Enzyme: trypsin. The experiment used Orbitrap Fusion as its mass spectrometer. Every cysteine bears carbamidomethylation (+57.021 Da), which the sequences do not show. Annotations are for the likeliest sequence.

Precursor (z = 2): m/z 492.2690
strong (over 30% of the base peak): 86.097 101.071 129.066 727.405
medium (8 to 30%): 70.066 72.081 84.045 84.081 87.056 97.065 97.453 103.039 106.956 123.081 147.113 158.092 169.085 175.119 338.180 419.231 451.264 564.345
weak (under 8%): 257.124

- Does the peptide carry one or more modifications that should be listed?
  None.

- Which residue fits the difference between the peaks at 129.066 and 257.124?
  Gap: 128.058 | Match: glutamine (Q) | Residue mass: 128.059

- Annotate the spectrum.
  [(84.045, "Q-NH3 immonium"), (86.097, "L/I immonium"), (101.071, "a2"), (129.066, "b2"), (158.092, "y1-NH3"), (175.119, "y1"), (257.124, "b3"), (338.180, "y2"), (451.264, "y3"), (564.345, "y4"), (727.405, "y5")]

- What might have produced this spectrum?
    GAQYILYR - firm